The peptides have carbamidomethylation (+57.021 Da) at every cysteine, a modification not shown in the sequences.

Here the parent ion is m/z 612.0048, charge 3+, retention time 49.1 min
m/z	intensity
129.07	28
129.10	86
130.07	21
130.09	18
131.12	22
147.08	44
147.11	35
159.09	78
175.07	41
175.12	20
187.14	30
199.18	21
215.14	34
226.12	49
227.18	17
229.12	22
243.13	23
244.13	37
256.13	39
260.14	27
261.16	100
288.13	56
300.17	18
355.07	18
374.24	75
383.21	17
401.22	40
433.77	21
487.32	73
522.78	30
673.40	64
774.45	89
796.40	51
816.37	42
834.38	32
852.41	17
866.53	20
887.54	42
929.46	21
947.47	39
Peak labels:
* 147.11 = y1 +K
* 261.16 = y2 +N
* 374.24 = y3 +L
* 487.32 = y4 +L
* 673.40 = y5 +W
* 774.45 = y6 +T
* 887.54 = y7 +L
* 175.07 = b2 +SS
* 834.38 = b8
* 947.47 = b9 +I
* 129.10 = y1-18
* 130.09 = y1-17
* 244.13 = y2-17
* 256.13 = b3-18
* 816.37 = b8-18
* 929.46 = b9-18
* 147.08 = a2
* 187.14 = internal TI-28
* 199.18 = internal IL-28
* 215.14 = internal TI
* 227.18 = internal IL
* 229.12 = internal VE
* 260.14 = internal TW-28
* 288.13 = internal TW
* 300.17 = internal WL
* 383.21 = internal LTW-18
* 401.22 = internal LTW
* 159.09 = immonium W
Match: SSVEDKSTILTWLLNK
Conf.: confident
Chemical formula: C82H136N20O27
Calculated mass: 1832.9884 Da
Precursor mass error: +2.3 ppm
Intensity explained: 79%
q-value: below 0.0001
From protein: Lipoprotein (VSAL_I2351, B6EJQ4)
Residues: 248-263
Protein's organism: Aliivibrio salmonicida
Observed mass: 1832.993 Da

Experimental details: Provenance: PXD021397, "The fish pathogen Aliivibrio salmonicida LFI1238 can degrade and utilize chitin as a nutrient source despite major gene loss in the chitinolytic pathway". Taxon: Aliivibrio salmonicida LFI1238. Sample details: strain: LFI1238; medium: minimal medium with 1% beta-chitin as sole carbon source; time: mid-exponential phase. The protein sample was treated with trypsin for digestion. Peptides were fragmented with HCD and the spectra were recorded on Q Exactive.